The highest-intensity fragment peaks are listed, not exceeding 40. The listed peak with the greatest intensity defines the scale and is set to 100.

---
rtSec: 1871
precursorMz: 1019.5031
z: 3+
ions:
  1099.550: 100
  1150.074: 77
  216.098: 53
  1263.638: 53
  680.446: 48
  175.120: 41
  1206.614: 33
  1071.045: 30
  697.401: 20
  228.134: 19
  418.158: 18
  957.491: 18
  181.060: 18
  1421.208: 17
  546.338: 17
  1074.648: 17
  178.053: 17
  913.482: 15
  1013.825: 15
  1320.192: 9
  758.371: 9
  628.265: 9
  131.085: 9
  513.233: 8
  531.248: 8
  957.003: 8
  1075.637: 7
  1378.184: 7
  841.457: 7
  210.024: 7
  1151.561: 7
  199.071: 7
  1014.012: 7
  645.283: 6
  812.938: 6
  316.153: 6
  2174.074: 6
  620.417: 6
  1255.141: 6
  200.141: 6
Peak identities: 175.120: y1+, 680.446: y6+, 546.338: y10++, 697.401: y14++, 812.938: y17++, 841.457: y18++, 913.482: y20++, 957.003: y21++, 1014.012: y22++, 1071.045: y24++, 1099.550: y25++, 1150.074: y26++, 1206.614: y27++, 1263.638: y28++, 1320.192: y29++, 1421.208: y31++, 216.098: b2+, 418.158: b4+, 531.248: b5+, 645.283: b6+, 758.371: b7+, 1074.648: y10-NH3+, 1255.141: y28-NH3++, 199.071: b2-NH3+, 513.233: b5-H2O+, 628.265: b6-NH3+, 1013.825: precursor-NH3+++, 200.141: internal LN-CO, 228.134: internal LN, 316.153: internal SDL
Hits:
- SQSDLNLTGGGNSGSGSGSGGSTPTGRPPLVVR: 99%
Chemical formula: C123H206N42O49; Calculated monoisotopic mass: 3055.4919 Da; Matched intensity: 87%; Bonds covered: 16 of 32; Protein's organism: Dictyostelium discoideum; Observed mass: 3055.487 Da

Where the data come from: Biological source: Dictyostelium discoideum. Sample conditions: strain: AX3; genotype: wild type; treatment: immunoprecipitation with anti-O-Ser-fucose antibody; extract: anti-FOS immunoprecipitate. Proteins were proteolysed with trypsin. Instrument: Q Exactive Plus (fragmentation by HCD).